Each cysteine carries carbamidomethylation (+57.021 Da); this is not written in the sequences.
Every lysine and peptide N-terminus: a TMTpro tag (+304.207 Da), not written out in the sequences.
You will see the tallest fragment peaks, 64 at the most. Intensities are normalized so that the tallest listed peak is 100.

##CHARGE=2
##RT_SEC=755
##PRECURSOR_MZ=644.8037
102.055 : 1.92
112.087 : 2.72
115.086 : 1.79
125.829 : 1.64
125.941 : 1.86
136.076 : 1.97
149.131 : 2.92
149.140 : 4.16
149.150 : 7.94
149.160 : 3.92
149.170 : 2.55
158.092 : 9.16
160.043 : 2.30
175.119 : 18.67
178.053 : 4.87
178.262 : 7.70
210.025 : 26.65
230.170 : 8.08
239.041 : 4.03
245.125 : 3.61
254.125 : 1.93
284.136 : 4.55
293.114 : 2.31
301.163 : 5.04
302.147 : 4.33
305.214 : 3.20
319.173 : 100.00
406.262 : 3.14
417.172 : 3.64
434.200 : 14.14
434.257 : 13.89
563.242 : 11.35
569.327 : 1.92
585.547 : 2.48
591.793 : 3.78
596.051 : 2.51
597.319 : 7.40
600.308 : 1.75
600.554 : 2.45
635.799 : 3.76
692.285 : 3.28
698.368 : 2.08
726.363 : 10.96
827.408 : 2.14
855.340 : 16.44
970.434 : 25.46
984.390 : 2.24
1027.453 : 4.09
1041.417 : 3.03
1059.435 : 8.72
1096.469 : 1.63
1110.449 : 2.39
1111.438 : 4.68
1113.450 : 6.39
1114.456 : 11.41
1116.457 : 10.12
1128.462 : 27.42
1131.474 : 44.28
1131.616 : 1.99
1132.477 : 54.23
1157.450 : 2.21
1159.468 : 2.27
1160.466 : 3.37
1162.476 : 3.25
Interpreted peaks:
y3	319.17
b5	970.43
y1	175.12
y7	855.34
y4	434.20
b1	434.26
y5	563.24
b3	726.36
y1-17	158.09
b2	597.32
y3-18	301.16
y3-17	302.15
b6	1027.45
prec-18^2+	635.80
y4-17	417.17
y2-17	245.13
y6	692.29
tag ion	305.21
a1	406.26
imm(R-17)	112.09
YE internal	293.11
a3	698.37
imm(Y)	136.08
a2	569.33
imm(E)	102.06
b7-18	1096.47
Peptide candidates:
- EYEEDGSR [near certain]
Formula: C47[13C]7H82N12[15N]2O22; Precursor mass error: +1.9 ppm; Matched intensity: 49%; Cleavages seen: 7 of 7; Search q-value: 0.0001; Protein: Beta-centractin (Actr1b, Q8R5C5); Protein's organism: Mus musculus; Order not shown by the fragments: none

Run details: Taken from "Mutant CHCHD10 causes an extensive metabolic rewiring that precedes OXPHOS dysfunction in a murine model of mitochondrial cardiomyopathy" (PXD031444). Sample source (organism): Mus musculus. Conditions of this sample: material: heart. Proteolysis was carried out with trypsin. These are HCD spectra acquired on Orbitrap Fusion Lumos.